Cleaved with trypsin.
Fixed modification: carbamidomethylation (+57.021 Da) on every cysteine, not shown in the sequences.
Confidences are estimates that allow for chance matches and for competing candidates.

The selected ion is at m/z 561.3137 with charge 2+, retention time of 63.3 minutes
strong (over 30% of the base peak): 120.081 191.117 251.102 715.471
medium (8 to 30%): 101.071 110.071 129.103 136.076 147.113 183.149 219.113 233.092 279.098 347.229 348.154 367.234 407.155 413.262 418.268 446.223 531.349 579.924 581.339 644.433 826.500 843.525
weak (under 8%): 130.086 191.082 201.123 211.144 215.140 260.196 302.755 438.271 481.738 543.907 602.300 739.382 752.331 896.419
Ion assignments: y1 (147.113) | y2 (260.196) | y3 (347.229) | y4 (418.268) | y5 (531.349) | y6 (644.433) | y7 (715.471) | y8 (843.525) | b2 (279.098) | b3 (407.155) | y1-18 (129.103) | y1-17 (130.086) | y8-17 (826.500) | y8-18^2 (413.262) | a2 (251.102) | internal-SI (201.123) | imm. Q (101.071) | imm. Y (136.076)
Plausible peptides:
- DYQALLASIK: very high
Modifications: none
Chemical formula: C51H84N12O16
Monoisotopic mass: 1120.6128 Da
Precursor mass error: +0.0 ppm
Explained intensity: 61%
Bonds covered: 8 of 9
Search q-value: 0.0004
Neutral mass: 1120.613 Da